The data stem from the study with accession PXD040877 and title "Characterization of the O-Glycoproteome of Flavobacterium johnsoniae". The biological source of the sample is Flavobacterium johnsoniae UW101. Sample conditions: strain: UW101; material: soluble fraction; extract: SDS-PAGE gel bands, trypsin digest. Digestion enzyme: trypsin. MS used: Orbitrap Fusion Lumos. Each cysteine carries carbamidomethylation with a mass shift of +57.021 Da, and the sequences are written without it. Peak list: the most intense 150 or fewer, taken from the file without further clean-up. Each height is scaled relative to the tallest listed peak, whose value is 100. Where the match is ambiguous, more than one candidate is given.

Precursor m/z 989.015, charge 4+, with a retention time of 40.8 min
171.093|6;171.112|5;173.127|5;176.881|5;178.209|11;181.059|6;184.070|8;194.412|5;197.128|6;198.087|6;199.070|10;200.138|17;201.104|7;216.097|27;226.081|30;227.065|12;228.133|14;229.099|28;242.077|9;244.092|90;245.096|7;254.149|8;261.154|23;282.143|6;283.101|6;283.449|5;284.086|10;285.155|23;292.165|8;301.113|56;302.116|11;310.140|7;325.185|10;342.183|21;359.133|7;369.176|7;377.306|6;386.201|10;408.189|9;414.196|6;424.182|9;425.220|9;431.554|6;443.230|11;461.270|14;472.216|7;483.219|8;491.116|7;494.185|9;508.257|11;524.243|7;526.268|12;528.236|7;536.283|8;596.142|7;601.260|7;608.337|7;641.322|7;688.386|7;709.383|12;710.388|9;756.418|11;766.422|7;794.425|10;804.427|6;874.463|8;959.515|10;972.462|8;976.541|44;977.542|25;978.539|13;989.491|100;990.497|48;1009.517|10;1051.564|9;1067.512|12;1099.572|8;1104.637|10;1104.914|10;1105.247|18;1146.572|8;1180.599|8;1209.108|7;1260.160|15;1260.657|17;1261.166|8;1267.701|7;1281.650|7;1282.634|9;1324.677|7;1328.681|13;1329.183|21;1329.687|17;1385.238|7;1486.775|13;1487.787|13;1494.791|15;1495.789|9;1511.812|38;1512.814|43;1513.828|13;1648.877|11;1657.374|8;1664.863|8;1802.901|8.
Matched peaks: 261.154 y_2+ +NK, 461.270 y_4+ +SI, 608.337 y_5+ +F, 709.383 y_6+ +T, 976.541 y_9+ +PAV, 1104.637 y_10+ +K, 1267.701 y_11+ +Y, 1511.812 y_13+ +PF, 756.418 y_13++, 1648.877 y_14+ +H, 1260.160 y_23++, 1328.681 y_24++ +H, 1385.238 y_25++ +L, 1104.914 y_30+++, 244.092 b_2+ +NE, 301.113 b_3+ +G, 414.196 b_4+ +I, 528.236 b_5+ +N, 641.322 b_6+ +L, 959.515 y_9-NH3+, 1494.791 y_13-NH3+, 226.081 b_2-H2O+, 227.065 b_2-NH3+, 283.101 b_3-H2O+, 284.086 b_3-NH3+, 1802.901 b_17-H2O+, 1009.517 b_19-NH3++, 1664.863 b_31-NH3++, 216.097 a_2+, 386.201 a_4+, 171.112 int. GI, 200.138 int. IN-CO, 201.104 int. PM-CO, 228.133 int. IN, 229.099 int. PM, 285.155 int. GIN, 292.165 int. YK, 325.185 int. NLP, 342.183 int. LPM, 408.189 int. PFY, 443.230 int. PMIT, 536.283 int. PFYK, 245.096 b_2+ M+1, 302.116 b_3+ M+1, 710.388 y_6+ M+1, 977.542 y_9+ M+1, 978.539 y_9+ M+2, 1105.247 y_30+++ M+1, 1260.657 y_23++ M+1, 1261.166 y_23++ M+2, 1329.183 y_24++ M+1, 1329.687 y_24++ M+2, 1495.789 y_13-NH3+ M+1, 1512.814 y_13+ M+1, 1513.828 y_13+ M+2
Possible identities: {"NEGINLPMITTLHGTDITLVGNHPFYKPAVTFSINK": "probable, 90%"}
Mods: none
Elemental formula: C180H282N46O52S
Theoretical neutral mass: 3952.0557 Da
Explained intensity: 63%
Species: Flavobacterium johnsoniae
Neutral mass: 3952.031 Da